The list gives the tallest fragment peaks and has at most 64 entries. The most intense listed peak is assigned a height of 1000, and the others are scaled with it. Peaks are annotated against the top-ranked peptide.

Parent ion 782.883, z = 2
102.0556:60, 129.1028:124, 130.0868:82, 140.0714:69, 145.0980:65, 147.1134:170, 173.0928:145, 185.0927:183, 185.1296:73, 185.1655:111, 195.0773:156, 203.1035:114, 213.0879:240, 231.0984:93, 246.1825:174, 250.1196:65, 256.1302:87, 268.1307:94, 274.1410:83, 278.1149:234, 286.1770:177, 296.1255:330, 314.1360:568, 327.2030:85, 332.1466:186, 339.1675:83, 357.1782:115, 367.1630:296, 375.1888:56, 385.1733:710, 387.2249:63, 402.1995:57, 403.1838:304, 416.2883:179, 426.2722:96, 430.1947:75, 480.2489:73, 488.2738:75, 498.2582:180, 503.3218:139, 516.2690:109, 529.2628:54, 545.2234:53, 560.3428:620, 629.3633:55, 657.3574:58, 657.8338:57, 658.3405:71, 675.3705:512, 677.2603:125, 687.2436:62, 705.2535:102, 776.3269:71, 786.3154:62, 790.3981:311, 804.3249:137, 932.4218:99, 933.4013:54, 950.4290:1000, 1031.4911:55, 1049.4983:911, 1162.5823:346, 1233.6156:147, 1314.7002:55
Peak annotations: y1 +K 147.11, y2 +V 246.18, y4 +GL 416.29, y5 +S 503.32, y6 +G 560.34, y7 +N[Deamidated] 675.37, y8 +D 790.40, y9 +C[Carbamidomethyl] 950.43, y10 +V 1049.50, y11 +L 1162.58, y12 +A 1233.62, b2 +ET 231.10, b3 +T 332.15, b4 +A 403.18, b5 +L 516.27, y1-H2O 129.10, y1-NH3 130.09, y7-H2O 657.36, y7-NH3 658.34, y9-H2O 932.42, y9-NH3 933.40, y10-H2O 1031.49, b2-H2O 213.09, b3-H2O 314.14, b4-H2O 385.17, b5-H2O 498.26, a1 102.06, a2 203.10, a4 375.19, a5 488.27, TA-CO internal 145.10, TA internal 173.09, AL internal 185.13, TTA-H2O internal 256.13, TTA internal 274.14, TAL internal 286.18, TTAL internal 387.22
Candidates, best first:
- ETTALVC[Carbamidomethyl]DN[Deamidated]GSGLVK, 0.99
PTMs: carbamidomethylation on C7 and deamidation on N9
Molecular formula: C64H109N17O26S
Share of listed intensity explained: 74%
Measured neutral mass: 1563.751 Da
Stretches of unproven order: E1-T2, G12-L13

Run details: Sample from Homo sapiens. The sample: clinical group: histologically normal; time: adult; material: heart; extract: basic reversed-phase peptide fractionation; method: basic reversed-phase fractionation, LTQ Orbitrap Velos; fraction: 25. Peptides were fragmented with HCD.